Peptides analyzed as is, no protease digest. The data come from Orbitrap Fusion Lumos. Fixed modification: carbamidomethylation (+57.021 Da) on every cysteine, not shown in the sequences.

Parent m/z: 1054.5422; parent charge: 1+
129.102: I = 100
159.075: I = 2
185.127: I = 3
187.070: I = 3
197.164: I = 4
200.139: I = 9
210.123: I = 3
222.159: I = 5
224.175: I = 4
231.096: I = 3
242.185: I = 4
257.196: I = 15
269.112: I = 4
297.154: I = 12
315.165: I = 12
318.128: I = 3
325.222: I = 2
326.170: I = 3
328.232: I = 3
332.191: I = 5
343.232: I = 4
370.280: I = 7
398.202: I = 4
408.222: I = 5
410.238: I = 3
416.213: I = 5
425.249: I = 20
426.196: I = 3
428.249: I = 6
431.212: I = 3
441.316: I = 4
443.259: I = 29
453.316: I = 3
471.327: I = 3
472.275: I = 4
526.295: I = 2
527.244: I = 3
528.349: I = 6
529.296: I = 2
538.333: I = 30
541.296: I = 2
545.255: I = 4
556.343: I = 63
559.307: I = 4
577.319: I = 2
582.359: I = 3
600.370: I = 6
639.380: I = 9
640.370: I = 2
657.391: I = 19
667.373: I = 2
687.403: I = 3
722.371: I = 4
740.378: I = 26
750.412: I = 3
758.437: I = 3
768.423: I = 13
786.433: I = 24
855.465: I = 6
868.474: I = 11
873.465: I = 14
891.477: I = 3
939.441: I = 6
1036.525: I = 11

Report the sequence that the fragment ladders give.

The precursor at m/z 1054.5422 with charge 1+ has a neutral mass of 1053.535 Da.

y fragments, read from the C-terminus, starting with one water and one proton (19.018):
y2 269.112: +250.094 = a gap that may be S + Y (this step gives no order)
y ion 740.378: +471.266 = a gap, left open
y ion 868.474: +128.096 = K
Whole peptide (MH+) minus the last y ion: 186.07 = a gap that may be W, or A + D, or E + G (this step gives no order)

b ladder, starting at 1.007 for a proton, read from the N-terminus:
b ion 187.070: +186.063 = a gap that may be W, or A + D, or E + G (this step gives no order)
b ion 315.165: +128.095 = K
b ion 443.259: +128.094 = K
b ion 556.343: +113.084 = L/I
b ion 657.391: +101.048 = T
b ion 786.433: +129.042 = E
b ion 873.465: +87.032 = S
Step from the final b ion to the whole peptide (MH+ - H2O): 163.07 = Y

That gives [gap 186.063]KKLTESY; these steps do not settle the rest. L stands for leucine or isoleucine, which have the same mass.

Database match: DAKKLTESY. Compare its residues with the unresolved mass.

DA weighs 186.064, for the gap of 186.063.
Whole peptide: calculated 1053.534 Da, measured 1053.535.

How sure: 0.99
Peak assignments: 269.112 = y2 | 740.378 = y6 | 868.474 = y7 | 187.070 = b2 | 315.165 = b3 | 443.259 = b4 | 556.343 = b5 | 657.391 = b6 | 786.433 = b7 | 873.465 = b8 | 722.371 = y6-H2O | 425.249 = b4-H2O | 538.333 = b5-H2O | 639.380 = b6-H2O | 640.370 = b6-NH3 | 768.423 = b7-H2O | 159.075 = a2 | 528.349 = a5 | 758.437 = a7 | 1036.525 = p-H2O | 200.139 = internal AK | 231.096 = internal TE | 242.185 = internal KL | 257.196 = internal KK | 318.128 = internal TES | 325.222 = internal KLT-H2O | 328.232 = internal AKK | 343.232 = internal KLT | 370.280 = internal KKL | 431.212 = internal LTES | 441.316 = internal AKKL | 471.327 = internal KKLT | 472.275 = internal KLTE